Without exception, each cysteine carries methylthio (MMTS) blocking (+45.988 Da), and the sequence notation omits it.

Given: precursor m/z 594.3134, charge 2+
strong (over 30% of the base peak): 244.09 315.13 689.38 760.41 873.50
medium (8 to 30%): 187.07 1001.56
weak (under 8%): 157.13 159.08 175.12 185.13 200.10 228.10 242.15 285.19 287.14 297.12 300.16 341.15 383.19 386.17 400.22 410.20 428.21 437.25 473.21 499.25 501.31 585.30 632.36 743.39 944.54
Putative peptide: DAGAIAGMNVLR (99%)
Modified residues: none
Calculated monoisotopic mass: 1186.6128 Da
Mass error: -0.5 ppm
Intensity explained: 96%
Backbone bonds with an ion: 8 of 11
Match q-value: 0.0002
Residues whose order the peaks leave open: D1-A2, N9-L11
Marked peaks: y7 at 760.41, y6 at 689.38, b4 at 315.13, y8 at 873.50, b3 at 244.09, y10 at 1001.56, b2 at 187.07, b5 at 428.21, a4 at 287.14, a2 at 159.08, y5 at 632.36, y9 at 944.54, y4 at 501.31, a5 at 400.22, internal-GAI at 242.15, y1 at 175.12, internal-AI-CO at 157.13, b4-H2O at 297.12, b6 at 499.25, y7-NH3 at 743.39, internal-AI at 185.13, internal-AGA at 200.10, b5-H2O at 410.20, y8++ at 437.25

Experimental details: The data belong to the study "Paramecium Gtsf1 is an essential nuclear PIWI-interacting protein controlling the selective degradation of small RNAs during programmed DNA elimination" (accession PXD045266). Organism: Paramecium triaurelia. Sample details: strain: 51; material: whole cells; time: about 1.5 h before onset of autogamy; extract: anti-FLAG immunoprecipitation. Digestion enzyme: trypsin. Which instrument? LTQ Orbitrap Elite.